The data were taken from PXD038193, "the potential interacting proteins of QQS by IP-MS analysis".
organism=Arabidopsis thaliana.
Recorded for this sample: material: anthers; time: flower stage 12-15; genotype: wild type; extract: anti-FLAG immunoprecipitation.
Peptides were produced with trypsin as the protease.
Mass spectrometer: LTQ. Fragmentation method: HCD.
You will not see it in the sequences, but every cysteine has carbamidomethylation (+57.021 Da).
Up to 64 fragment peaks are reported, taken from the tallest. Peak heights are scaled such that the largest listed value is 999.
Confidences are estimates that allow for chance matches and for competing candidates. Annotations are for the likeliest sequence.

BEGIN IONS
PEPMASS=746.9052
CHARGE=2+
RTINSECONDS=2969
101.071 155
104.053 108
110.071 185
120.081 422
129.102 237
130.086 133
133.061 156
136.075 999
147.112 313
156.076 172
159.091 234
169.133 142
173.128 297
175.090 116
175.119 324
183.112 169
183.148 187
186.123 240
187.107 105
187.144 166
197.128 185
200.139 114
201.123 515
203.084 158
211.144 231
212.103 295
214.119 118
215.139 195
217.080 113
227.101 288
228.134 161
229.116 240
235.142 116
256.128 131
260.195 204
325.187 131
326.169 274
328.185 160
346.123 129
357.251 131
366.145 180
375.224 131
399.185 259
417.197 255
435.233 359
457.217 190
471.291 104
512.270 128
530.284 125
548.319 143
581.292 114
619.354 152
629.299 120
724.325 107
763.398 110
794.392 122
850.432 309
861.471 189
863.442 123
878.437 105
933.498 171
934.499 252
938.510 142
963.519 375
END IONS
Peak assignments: 147.112 -> y1 +K, 260.195 -> y2 +L, 375.224 -> y3 +D, 619.354 -> y5 +MI, 763.398 -> y7 +SG, 850.432 -> y8 +S, 963.519 -> y9 +L, 201.123 -> b2 +LS, 417.197 -> b4 +DT, 530.284 -> b5 +I, 129.102 -> y1-18, 130.086 -> y1-17, 183.112 -> b2-18, 399.185 -> b4-18, 512.270 -> b5-18, 173.128 -> a2, 104.053 -> immonium M
Assignment: LSDTILSSGMIDLK
Estimated confidence: high, 90%
Alternative assignments: nothing close
Modified residues: none | Monoisotopic mass: 1491.7854 Da | Precursor mass error: +7.0 ppm | Matched intensity: 29% | Bond coverage: 9 of 13 | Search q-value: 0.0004